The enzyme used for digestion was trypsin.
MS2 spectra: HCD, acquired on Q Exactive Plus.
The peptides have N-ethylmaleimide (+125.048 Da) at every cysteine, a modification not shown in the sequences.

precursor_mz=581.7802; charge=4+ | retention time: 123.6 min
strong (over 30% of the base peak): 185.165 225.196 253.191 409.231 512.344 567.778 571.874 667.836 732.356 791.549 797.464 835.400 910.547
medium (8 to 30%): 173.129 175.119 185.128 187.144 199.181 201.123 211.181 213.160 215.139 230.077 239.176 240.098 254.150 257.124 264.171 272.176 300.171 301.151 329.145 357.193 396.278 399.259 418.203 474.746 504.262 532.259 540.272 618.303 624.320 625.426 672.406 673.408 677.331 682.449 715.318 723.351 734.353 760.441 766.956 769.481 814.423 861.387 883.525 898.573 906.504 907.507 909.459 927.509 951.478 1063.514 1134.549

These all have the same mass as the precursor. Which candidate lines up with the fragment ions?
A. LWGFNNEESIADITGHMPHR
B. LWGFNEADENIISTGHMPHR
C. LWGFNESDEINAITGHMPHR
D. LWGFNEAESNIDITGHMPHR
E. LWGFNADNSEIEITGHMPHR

Option: A; peptide: LWGFNNEESIADITGHMPHR.

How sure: near certain
Annotated peaks: y1 at 175.119, a2 at 272.176, b2 at 300.171, b3 at 357.193, y3 at 409.231, y7++ at 418.203, y8++ at 474.746, b4 at 504.262, y9++ at 532.259, y4 at 540.272, y10++ at 567.778, b5 at 618.303, y11++ at 624.320, y12++ at 667.836, y5 at 677.331, b6-NH3 at 715.318, y13-H2O++ at 723.351, y6 at 734.353, y7 at 835.400, b7 at 861.387, y9 at 1063.514, y10 at 1134.549